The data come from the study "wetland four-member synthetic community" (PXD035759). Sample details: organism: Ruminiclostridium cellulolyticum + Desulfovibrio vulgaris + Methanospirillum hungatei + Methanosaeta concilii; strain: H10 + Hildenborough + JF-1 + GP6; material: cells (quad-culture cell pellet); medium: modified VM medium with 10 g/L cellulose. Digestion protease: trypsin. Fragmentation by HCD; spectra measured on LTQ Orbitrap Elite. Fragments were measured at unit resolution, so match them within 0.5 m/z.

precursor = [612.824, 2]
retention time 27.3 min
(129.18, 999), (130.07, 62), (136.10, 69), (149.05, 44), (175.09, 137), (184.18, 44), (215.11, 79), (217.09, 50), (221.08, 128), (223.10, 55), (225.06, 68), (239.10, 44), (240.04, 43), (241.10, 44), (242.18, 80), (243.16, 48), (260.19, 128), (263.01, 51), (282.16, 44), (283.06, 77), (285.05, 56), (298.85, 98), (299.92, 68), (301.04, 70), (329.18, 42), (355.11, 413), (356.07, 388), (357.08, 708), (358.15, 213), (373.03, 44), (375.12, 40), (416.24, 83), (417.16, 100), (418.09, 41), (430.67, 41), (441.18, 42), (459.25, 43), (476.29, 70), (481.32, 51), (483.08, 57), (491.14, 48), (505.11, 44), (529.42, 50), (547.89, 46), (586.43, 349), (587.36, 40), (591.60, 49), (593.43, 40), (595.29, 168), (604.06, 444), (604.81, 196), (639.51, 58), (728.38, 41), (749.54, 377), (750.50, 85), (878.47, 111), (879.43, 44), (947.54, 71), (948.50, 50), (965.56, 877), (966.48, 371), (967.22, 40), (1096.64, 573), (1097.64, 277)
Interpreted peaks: 175.09: y1 | 416.24: y3 | 529.42: y4 | 586.43: y5 | 749.54: y6 | 878.47: y7 | 965.56: y8 | 1096.64: y9 | 260.19: b2 | 476.29: b4 | 639.51: b5 | 947.54: y8-H2O | 242.18: b2-H2O | 329.18: b3-H2O | 459.25: b4-NH3 | 604.06: parent-H2O 2+ | 604.81: parent-NH3 2+ | 136.10: Imm-Y | 587.36: y5 M+1 | 750.50: y6 M+1 | 879.43: y7 M+1 | 966.48: y8 M+1 | 1097.64: y9 M+1
Top hit: KMSEYGIQLR
ID confidence: very high, 99%
Modified residues: none; Chemical formula: C53H89N15O16S; Calculated mass: 1223.6332 Da; Intensity explained: 49%; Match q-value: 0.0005